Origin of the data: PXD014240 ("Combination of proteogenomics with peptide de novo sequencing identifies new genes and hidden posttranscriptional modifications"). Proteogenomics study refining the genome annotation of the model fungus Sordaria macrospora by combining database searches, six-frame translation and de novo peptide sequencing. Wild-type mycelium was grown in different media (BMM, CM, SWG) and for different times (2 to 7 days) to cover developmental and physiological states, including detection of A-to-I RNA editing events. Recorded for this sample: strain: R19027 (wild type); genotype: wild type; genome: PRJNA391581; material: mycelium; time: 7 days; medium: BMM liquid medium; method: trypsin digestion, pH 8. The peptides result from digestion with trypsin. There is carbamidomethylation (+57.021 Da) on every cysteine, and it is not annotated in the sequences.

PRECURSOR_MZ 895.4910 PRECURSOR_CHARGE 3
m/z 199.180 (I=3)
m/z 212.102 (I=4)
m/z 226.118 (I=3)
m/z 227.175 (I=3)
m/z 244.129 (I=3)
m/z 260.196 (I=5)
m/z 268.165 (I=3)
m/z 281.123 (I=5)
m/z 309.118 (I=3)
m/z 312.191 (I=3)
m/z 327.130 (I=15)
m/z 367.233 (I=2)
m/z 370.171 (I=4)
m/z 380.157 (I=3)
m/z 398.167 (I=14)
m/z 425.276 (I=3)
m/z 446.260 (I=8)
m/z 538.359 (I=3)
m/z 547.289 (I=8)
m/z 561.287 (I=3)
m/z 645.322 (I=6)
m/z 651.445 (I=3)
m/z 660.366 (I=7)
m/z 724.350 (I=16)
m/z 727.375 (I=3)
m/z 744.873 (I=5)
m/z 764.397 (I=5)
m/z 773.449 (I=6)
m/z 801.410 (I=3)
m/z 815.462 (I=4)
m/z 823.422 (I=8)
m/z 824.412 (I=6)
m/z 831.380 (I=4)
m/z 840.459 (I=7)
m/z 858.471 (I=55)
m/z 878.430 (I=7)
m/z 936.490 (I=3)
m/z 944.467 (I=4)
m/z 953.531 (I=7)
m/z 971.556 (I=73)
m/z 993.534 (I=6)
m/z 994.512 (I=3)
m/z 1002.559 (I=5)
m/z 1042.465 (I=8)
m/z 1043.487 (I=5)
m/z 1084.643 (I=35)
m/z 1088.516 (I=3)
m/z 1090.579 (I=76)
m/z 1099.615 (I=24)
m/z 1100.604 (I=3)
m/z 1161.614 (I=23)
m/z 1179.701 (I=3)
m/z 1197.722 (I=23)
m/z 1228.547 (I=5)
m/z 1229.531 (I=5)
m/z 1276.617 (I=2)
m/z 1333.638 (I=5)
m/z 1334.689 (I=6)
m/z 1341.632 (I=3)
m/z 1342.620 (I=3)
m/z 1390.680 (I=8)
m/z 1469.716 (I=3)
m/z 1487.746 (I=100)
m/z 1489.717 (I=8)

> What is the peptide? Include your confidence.
  GVDKFPTLILLPGGDAPGLVYDGEIK: almost certain

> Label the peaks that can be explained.
internal LI-CO = 199.18, internal PGG = 212.10, internal APG = 226.12, internal LI = 227.18, a3+ = 244.13, y2+ = 260.20, internal LPG = 268.17, internal PTL = 312.19, internal PGGD = 327.13, internal PGLV = 367.23, internal PGGDA = 398.17, internal PTLI = 425.28, y4+ = 446.26, internal PTLIL = 538.36, b5+ = 547.29, y5+ = 561.29, internal PGLVYD = 645.32, internal PTLILL = 651.45, y6+ = 724.35, b7-H2O+ = 727.38, y7+ = 823.42, b8-H2O+ = 840.46, b8+ = 858.47, y8+ = 936.49, b9-H2O+ = 953.53, b9+ = 971.56, y9+ = 993.53, b10+ = 1084.64, y10+ = 1090.58, y11+ = 1161.61, b11-H2O+ = 1179.70, b11+ = 1197.72, y14+ = 1390.68, y15-H2O+ = 1469.72, y15+ = 1487.75